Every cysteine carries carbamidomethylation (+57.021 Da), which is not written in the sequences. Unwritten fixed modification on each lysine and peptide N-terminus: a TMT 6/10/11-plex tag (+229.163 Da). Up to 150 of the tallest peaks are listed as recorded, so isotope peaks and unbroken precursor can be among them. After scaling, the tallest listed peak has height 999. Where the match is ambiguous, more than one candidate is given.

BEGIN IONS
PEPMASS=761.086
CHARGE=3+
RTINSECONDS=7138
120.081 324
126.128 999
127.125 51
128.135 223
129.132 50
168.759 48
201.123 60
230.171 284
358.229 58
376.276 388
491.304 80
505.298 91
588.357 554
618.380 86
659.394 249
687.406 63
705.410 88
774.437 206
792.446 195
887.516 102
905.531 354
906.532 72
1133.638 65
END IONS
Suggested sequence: QFLSSLVENFEVAPDK
How sure: secure, 99%
Formula: C99[13C]8H167N21[15N]2O31 | Calculated mass: 2280.2407 Da | Matched intensity: 97% | Bonds covered: 11 of 15 | Neutral mass: 2280.236 Da | Order not fixed by the main ion series: V7-E8, N9-V12
Fragment annotation:
y1: 376.28
y2: 491.30
y3: 588.36
y4: 659.39
b1: 358.23
b2: 505.30
b3: 618.38
b4: 705.41
b5: 792.45
b6: 905.53
b8: 1133.64
b4-H2O: 687.41
b5-H2O: 774.44
int LS: 201.12
imm. F: 120.08
intact tag: 230.17
tag reporter: 126.13
tag reporter: 127.13
tag reporter: 128.14
tag reporter: 129.13
b6 13C: 906.53

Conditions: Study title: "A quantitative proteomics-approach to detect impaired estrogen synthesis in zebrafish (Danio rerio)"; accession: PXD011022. Organism of origin: Danio rerio. Experimental condition: material: liver; time: 21 days exposure. The digest was prepared with trypsin. Data acquired on Q Exactive.